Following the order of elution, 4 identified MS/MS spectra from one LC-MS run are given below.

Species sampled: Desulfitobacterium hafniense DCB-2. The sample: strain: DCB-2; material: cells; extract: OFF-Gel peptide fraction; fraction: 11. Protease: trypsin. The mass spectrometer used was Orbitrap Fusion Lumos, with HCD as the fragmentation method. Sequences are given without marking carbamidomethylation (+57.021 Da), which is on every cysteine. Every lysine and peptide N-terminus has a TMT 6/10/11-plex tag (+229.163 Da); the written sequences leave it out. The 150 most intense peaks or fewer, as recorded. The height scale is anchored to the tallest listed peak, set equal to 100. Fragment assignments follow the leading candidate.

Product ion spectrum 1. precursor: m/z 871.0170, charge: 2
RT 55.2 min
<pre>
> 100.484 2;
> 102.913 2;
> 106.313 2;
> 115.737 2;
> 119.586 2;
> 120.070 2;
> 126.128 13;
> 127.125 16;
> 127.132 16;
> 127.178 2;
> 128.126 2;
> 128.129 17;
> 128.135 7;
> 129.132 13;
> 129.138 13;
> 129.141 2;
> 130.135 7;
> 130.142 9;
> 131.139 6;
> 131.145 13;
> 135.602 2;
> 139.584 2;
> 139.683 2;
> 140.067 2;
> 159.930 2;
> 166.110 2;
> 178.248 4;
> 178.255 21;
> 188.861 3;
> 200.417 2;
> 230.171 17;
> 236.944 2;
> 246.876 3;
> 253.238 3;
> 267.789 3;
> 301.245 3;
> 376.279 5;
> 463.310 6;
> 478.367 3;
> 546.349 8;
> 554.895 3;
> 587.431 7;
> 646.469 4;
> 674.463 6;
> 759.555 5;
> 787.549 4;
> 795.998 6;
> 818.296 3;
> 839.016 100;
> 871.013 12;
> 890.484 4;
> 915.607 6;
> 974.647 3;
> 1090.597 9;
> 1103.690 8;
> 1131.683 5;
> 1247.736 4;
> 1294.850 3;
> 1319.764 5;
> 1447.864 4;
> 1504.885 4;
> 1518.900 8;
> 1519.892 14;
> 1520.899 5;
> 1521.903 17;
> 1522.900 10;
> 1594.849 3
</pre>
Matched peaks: precursor-CH4SO^2 (839.016); tag ion (230.171); tag reporter (128.129); tag reporter (127.132); tag reporter (127.125); tag reporter (129.138); tag reporter (126.128); tag reporter (129.132); tag reporter (131.145); precursor^2 (871.013); tag reporter (130.142); y(8)-CH4SO (1090.597); y(3)-CH4SO (546.349); a(6) (1103.690); tag reporter (128.135); b(1) (587.431); tag reporter (130.135); y(2) (463.310); tag reporter (131.139); b(2) (674.463); b(4) (915.607); a(3) (759.555); b(6) (1131.683); y(1) (376.279); b(3) (787.549); a(2) (646.469); y(6)-CH4SO (890.484); tag reporter (129.141); tag reporter (128.126)
Suggested sequence: KSIQSEM(+15.99)SK
Probability: 0.90
Modifications: oxidation on M7
Intensity explained: 67%
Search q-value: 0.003

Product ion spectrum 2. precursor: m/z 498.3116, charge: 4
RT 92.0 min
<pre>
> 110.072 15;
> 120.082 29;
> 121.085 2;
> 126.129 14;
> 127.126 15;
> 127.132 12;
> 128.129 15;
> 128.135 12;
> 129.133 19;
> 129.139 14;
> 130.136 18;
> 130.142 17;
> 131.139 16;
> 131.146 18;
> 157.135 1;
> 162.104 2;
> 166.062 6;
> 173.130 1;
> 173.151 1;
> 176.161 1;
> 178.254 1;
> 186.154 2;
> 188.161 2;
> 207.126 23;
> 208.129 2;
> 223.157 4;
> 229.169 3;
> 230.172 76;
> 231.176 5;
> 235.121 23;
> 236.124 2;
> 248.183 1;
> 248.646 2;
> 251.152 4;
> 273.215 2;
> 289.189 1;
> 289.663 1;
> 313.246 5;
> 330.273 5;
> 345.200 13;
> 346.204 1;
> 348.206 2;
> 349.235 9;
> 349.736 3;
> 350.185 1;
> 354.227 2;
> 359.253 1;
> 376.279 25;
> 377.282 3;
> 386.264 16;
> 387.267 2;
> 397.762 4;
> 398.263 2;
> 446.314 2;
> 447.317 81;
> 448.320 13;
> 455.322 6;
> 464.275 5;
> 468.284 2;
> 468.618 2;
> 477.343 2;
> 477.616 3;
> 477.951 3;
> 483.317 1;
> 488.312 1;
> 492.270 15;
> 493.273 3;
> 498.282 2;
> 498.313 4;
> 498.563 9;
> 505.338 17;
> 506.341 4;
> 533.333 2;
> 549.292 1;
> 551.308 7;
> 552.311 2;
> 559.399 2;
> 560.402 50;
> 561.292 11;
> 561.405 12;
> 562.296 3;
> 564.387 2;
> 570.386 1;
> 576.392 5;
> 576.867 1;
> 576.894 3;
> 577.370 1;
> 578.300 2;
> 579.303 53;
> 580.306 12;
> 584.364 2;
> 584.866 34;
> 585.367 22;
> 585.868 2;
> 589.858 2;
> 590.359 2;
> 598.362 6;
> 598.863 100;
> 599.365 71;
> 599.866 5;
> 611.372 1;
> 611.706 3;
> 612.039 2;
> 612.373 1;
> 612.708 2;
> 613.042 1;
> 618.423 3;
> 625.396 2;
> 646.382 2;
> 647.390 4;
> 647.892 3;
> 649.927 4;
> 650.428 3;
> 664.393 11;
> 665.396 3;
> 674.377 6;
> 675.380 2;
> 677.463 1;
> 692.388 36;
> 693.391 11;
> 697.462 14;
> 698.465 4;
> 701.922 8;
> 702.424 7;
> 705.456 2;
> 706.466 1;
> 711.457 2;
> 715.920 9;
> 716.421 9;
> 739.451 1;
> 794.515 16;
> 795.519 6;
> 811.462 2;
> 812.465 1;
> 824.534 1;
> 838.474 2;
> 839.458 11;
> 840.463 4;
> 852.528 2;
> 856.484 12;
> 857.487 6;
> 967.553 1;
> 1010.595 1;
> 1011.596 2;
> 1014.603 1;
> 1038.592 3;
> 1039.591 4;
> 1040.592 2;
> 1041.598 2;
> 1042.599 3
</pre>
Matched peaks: b(6)^2 (598.863); y(2) (447.317); tag ion (230.172); b(6)^2 iso1 (599.365); b(3) (579.303); y(3) (560.402); b(4) (692.388); immonium F (120.082); y(1) (376.279); internal-PH (235.121); internal-PH-CO (207.126); tag reporter (129.133); tag reporter (130.136); tag reporter (131.146); internal-FK (505.338); tag reporter (130.142); y(5) (794.515); tag reporter (131.139); immonium H (110.072); tag reporter (128.129); b(2) (492.270); tag reporter (127.126); tag reporter (129.139); y(4) (697.462); tag reporter (126.129); b(1) (345.200); y(2) iso1 (448.320); b(3) iso1 (580.306); tag reporter (128.135); y(3) iso1 (561.405); tag reporter (127.132); b(3)-H2O (561.292); b(4) iso1 (693.391); a(4) (664.393); b(5) (839.458); precursor^4 iso1 (498.563); b(8)^2 iso1 (716.421); b(8)^2 (715.920); y(4)^2 (349.235); a(3) (551.308); y(5) iso1 (795.519); b(4)-H2O (674.377); internal-KP (455.322); b(6)^2 iso2 (599.866); y(6)^2 (576.392); a(2) (464.275); tag ion iso1 (231.176); y(4) iso1 (698.465); b(5) iso1 (840.463); y(7)^2 (649.927); internal-HL (251.152); b(7)^2 (647.390); y(5)^2 (397.762); precursor^4 (498.313); internal-FK iso1 (506.341); internal-HL-CO (223.157); y(7)^2 iso1 (650.428); b(2) iso1 (493.273); a(4) iso1 (665.396); internal-IFK (618.423); y(6)^2 iso1 (576.894); y(1) iso1 (377.282); b(7)^2 iso1 (647.892); y(4)^2 iso1 (349.736); b(3)-H2O iso1 (562.296); b(8)^3 (477.616); b(8)^3 iso1 (477.951); a(5) (811.462); internal-PHL (348.206); internal-PH-CO iso1 (208.129); internal-PH iso1 (236.124); internal-SIFK (705.456); y(5)^2 iso1 (398.263); immonium F iso1 (121.085); b(4)-H2O iso1 (675.380); b(6)-H2O^2 (589.858); internal-FK-CO (477.343); b(6)-H2O^2 iso1 (590.359); a(3) iso1 (552.311); b(1) iso1 (346.204); internal-FKPH (739.451); internal-SIFK iso1 (706.466); y(1)-NH3 (359.253); a(5) iso1 (812.465)
Suggested sequence: DFSIFKPHLAK
Probability: 0.99
Modifications: only the fixed ones
Intensity explained: 83%
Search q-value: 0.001

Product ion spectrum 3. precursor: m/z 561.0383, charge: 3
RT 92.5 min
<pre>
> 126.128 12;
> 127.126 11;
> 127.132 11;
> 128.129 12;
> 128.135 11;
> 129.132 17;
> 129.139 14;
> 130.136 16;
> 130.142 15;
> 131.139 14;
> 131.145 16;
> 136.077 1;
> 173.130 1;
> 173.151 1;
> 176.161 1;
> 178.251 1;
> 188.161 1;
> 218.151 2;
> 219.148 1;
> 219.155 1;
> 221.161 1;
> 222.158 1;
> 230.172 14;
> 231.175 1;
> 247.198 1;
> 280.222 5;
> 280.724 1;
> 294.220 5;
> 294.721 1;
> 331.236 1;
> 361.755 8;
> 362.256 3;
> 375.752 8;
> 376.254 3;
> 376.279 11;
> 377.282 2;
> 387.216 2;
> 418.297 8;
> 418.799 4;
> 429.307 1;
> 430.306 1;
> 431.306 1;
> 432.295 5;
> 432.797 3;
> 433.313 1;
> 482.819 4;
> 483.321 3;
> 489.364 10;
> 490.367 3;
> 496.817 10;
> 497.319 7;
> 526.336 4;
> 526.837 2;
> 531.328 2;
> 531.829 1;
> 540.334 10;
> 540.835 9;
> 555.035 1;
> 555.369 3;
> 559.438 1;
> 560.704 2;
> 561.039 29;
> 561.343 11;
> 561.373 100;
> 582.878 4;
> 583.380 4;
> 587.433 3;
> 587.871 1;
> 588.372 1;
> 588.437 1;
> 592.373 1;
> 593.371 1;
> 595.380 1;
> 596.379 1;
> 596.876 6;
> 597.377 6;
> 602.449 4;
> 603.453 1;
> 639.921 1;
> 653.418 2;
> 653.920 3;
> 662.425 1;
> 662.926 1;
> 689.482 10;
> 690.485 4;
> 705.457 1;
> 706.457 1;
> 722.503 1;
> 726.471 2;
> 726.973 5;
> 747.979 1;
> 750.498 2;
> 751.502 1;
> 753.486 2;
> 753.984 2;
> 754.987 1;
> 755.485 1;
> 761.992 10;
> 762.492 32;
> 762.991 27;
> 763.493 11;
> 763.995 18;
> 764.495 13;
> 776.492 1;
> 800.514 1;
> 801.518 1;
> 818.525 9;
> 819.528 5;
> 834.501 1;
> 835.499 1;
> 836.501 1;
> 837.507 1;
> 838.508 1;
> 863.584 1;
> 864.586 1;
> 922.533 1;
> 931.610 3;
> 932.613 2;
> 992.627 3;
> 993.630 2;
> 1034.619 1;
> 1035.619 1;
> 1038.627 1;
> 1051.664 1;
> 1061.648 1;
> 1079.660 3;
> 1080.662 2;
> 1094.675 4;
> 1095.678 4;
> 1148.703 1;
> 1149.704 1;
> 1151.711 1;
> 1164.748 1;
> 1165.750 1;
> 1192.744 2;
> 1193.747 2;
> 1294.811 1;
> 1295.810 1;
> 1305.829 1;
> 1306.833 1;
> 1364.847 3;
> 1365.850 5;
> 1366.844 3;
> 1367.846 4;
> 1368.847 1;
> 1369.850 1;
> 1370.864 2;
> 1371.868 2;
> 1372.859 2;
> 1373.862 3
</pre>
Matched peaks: precursor^3 (561.039); tag reporter (129.132); tag reporter (130.136); tag reporter (131.145); tag reporter (130.142); tag reporter (131.139); tag reporter (129.139); tag ion (230.172); tag reporter (126.128); tag reporter (128.129); tag reporter (127.126); y(1) (376.279); tag reporter (127.132); tag reporter (128.135); b(5)^2 (540.334); b(4)^2 (496.817); y(2) (489.364); y(4) (689.482); b(5)^2 iso1 (540.835); y(5) (818.525); b(2)^2 (375.752); b(4)^2 iso1 (497.319); b(6)^2 iso1 (597.377); b(6)^2 (596.876); b(3)^2 (432.295); b(1)^2 (294.220); y(5) iso1 (819.528); y(7) (1094.675); y(3) (602.449); y(4) iso1 (690.485); y(7) iso1 (1095.678); b(3)^2 iso1 (432.797); b(7)^2 iso1 (653.920); b(5) (1079.660); y(6) (931.610); b(2)^2 iso1 (376.254); b(4) (992.627); b(1) (587.433); y(2) iso1 (490.367); b(5) iso1 (1080.662); b(6) iso1 (1193.747); b(7)^2 (653.418); y(6) iso1 (932.613); b(6) (1192.744); b(2) (750.498); b(4) iso1 (993.630); y(1) iso1 (377.282); b(5)-H2O^2 (531.328); y(5)-H2O (800.514); b(7) iso1 (1306.833); y(3) iso1 (603.453); b(3) (863.584); b(6)-H2O^2 (587.871); b(5)-H2O^2 iso1 (531.829); tag ion iso1 (231.175); a(6) (1164.748); a(6) iso1 (1165.750); b(6)-H2O^2 iso1 (588.372); b(7) (1305.829); precursor-H2O^3 (555.035); b(1)^2 iso1 (294.721); a(5) (1051.664); y(5)-H2O iso1 (801.518); b(5)-H2O (1061.648); b(2) iso1 (751.502); b(3) iso1 (864.586); immonium Y (136.077); a(2) (722.503); b(1) iso1 (588.437); a(1) (559.438)
Suggested sequence: KYIESLLK
Probability: 0.99
Modifications: only the fixed ones
Intensity explained: 52%
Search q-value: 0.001

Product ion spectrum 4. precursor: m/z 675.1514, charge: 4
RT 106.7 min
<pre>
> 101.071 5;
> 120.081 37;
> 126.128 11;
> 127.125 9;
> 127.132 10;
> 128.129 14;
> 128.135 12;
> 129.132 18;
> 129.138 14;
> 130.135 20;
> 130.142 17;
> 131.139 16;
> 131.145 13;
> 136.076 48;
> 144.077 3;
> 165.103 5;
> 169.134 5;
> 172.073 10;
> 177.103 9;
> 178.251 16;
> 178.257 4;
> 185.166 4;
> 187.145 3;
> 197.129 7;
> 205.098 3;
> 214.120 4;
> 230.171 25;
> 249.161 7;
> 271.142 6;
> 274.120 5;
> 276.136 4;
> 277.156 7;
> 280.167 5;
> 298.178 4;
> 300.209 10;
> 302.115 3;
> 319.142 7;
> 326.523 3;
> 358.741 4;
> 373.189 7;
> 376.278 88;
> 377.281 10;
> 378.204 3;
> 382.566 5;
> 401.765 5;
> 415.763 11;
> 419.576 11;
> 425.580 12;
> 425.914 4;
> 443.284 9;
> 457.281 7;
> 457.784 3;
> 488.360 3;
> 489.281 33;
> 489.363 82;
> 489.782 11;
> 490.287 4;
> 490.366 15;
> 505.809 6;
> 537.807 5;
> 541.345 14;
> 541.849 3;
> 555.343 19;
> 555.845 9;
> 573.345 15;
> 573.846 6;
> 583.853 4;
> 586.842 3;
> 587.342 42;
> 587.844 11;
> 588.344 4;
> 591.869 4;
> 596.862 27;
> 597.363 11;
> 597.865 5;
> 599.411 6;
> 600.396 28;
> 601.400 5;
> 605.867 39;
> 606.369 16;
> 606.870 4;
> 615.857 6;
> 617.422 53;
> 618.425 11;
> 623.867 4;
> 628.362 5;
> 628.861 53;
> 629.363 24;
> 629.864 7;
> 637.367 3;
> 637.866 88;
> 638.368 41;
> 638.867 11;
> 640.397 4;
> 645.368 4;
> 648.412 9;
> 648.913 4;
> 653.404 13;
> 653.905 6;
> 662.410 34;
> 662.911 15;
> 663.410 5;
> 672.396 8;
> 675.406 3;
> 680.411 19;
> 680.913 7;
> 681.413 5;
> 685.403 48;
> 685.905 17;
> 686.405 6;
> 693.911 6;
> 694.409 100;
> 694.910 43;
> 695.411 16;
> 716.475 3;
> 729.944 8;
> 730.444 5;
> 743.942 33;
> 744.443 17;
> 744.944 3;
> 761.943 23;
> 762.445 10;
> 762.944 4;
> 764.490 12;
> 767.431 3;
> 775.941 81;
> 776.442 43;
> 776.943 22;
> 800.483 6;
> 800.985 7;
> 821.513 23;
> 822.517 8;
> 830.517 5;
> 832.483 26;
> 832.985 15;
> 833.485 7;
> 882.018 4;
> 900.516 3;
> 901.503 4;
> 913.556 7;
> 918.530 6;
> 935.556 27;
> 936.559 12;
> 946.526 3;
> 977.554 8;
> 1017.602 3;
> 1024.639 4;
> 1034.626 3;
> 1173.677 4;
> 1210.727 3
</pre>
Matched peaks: b(8)^2 (694.409); b(7)^2 (637.866); y(1) (376.278); y(2) (489.363); b(9)^2 (775.941); b(7)-H2O^2 (628.861); y(3) (617.422); b(8)-H2O^2 (685.403); immonium Y (136.076); b(9)^2 iso1 (776.442); b(8)^2 iso1 (694.910); b(6)^2 (587.342); b(7)^2 iso1 (638.368); immonium F (120.081); b(4)^2 (489.281); y(3)-NH3 (600.396); y(6) (935.556); b(10)^2 (832.483); tag ion (230.171); b(7)-H2O^2 iso1 (629.363); y(5) (821.513); b(9)^2 iso2 (776.943); tag reporter (130.135); tag reporter (129.132); b(8)-H2O^2 iso1 (685.905); tag reporter (130.142); b(8)^2 iso2 (695.411); tag reporter (131.139); y(2) iso1 (490.366); b(10)^2 iso1 (832.985); tag reporter (129.138); tag reporter (128.129); tag reporter (131.145); y(4) (764.490); tag reporter (128.135); y(6) iso1 (936.559); b(4)^2 iso1 (489.782); b(7)^2 iso2 (638.867); b(3)^2 (415.763); b(6)^2 iso1 (587.844); y(3) iso1 (618.425); tag reporter (126.128); tag reporter (127.132); internal-NG (172.073); y(1) iso1 (377.281); internal-GF-CO (177.103); tag reporter (127.125); y(5) iso1 (822.517); b(4) (977.554); internal-IY-CO (249.161); b(4)-CH4SO (913.556); internal-NGF (319.142); internal-IY (277.156); b(7)-H2O^2 iso2 (629.864); internal-PV (197.129); b(10)^2 iso2 (833.485); b(8)-H2O^2 iso2 (686.405); y(6)-NH3 (918.530); internal-VNG (271.142); y(3)-H2O (599.411); b(3) (830.517); y(3)-NH3 iso1 (601.400); b(5)^2 (537.807); internal-PVT-H2O (280.167); internal-PV-CO (169.134); immonium Q (101.071); b(6)^2 iso2 (588.344); b(6) (1173.677); b(4)^2 iso2 (490.287); internal-FQ (276.136); internal-VN (214.120); internal-PVT (298.178); b(2)^2 (358.741); b(11)^2 (882.018); internal-NG-CO (144.077); b(2) (716.475); b(9)-NH3^2 (767.431); y(7) (1034.626); b(7)-CH4SO (1210.727); internal-GF (205.098); internal-TIY (378.204); y(7)-NH3 (1017.602)
Suggested sequence: KENM(+15.99)PVTIYLVNGFQLK
Probability: 0.99
Modifications: oxidation on M4
Intensity explained: 72%
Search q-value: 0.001